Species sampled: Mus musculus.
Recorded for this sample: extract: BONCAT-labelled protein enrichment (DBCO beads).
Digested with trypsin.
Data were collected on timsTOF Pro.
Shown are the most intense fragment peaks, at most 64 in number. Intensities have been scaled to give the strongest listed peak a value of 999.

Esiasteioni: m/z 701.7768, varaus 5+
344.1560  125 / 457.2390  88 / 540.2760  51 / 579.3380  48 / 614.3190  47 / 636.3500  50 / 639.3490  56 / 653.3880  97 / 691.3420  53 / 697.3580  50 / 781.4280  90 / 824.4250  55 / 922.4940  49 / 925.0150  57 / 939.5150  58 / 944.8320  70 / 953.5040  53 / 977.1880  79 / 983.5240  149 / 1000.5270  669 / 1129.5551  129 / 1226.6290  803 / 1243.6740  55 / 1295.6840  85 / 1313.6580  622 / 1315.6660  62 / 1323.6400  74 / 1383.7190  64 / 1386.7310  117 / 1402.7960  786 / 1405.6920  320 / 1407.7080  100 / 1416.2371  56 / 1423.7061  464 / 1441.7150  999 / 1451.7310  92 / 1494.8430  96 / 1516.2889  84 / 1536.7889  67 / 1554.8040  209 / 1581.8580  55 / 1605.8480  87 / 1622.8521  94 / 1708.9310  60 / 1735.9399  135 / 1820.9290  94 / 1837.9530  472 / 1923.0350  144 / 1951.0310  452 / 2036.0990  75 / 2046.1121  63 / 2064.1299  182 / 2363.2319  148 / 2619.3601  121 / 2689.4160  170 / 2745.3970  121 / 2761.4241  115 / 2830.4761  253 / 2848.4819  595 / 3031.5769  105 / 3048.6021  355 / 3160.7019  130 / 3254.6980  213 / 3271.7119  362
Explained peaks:
- y6, 653.3880
- y9 +PSY, 1000.5270
- y11 +PE, 1226.6290
- y12 +S, 1313.6580
- y13 +Q, 1441.7150
- y14 +L, 1554.8040
- y22, 2363.2319
- y24 +QK, 2619.3601
- y26 +AA, 2761.4241
- y27 +S, 2848.4819
- y29 +TV, 3048.6021
- b3 +SQQ, 344.1560
- b4 +L, 457.2390
- b18, 1837.9530
- b19 +L, 1951.0310
- b20 +L, 2064.1299
- b26, 2689.4160
- y5-NH3, 579.3380
- y6-NH3, 636.3500
- y13-H2O, 1423.7061
- y14-H2O, 1536.7889
- y27-H2O, 2830.4761
- y27-NH3²⁺, 1416.2371
- y29-NH3, 3031.5769
- y29-NH3²⁺, 1516.2889
- y31-H2O, 3271.7119
- b5-H2O, 540.2760
- b6-H2O, 639.3490
- b15-H2O²⁺, 781.4280
- b18-NH3, 1820.9290
- b20-H2O, 2046.1121
- a19, 1923.0350
Top candidate: SQQLTVSAAQKPRPSSGNLLQSPEPSYGPARPR
Probability correct: 90%
Modifications: none
Explained intensity: 69%
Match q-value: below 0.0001
Protein match: Ras/Rap GTPase-activating protein SynGAP (Syngap1, F6SEU4)
Residues: 1070-1102
Order not shown by the fragments: S1-Q3, T5-V6, Q10-K11, P12-N18, P23-E24, P25-S26, G28-R33